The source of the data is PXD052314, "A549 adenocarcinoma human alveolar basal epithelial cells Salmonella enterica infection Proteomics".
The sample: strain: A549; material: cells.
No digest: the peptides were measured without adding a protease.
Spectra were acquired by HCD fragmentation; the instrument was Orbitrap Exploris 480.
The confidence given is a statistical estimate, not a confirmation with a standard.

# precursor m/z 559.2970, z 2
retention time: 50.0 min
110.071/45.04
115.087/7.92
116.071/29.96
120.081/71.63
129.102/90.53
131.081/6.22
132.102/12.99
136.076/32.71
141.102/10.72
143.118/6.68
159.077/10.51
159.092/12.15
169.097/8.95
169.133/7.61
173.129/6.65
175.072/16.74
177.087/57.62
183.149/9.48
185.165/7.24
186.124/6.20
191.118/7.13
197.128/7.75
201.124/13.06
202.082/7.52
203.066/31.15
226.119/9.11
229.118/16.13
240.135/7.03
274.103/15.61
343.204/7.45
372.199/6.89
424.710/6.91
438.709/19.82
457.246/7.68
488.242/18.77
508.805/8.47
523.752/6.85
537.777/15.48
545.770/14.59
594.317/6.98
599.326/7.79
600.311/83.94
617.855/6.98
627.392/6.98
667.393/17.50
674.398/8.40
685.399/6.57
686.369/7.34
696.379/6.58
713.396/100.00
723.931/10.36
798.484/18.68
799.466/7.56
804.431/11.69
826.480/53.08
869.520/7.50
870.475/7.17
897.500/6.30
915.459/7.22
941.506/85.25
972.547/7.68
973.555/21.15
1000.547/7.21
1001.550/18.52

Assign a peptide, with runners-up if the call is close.
TNRIDILDSA [99%]

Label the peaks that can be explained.
m/z 159.08: y2-H2O
m/z 177.09: y2
m/z 274.10: y3-H2O
m/z 372.20: b3
m/z 600.31: b5
m/z 685.40: a6
m/z 713.40: b6
m/z 798.48: a7
m/z 826.48: b7
m/z 941.51: b8

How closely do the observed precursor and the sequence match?
m/z calculated: 559.2960. Resulting error: +1.7 ppm.

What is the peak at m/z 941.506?
m/z 941.506 is assigned as b8, that is, the first 8 residues (TNRIDILD), charge 1+.

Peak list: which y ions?
y2.

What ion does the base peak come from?
m/z 713.396 is identified as b6, representing the first 6 residues (TNRIDI), charge 1+.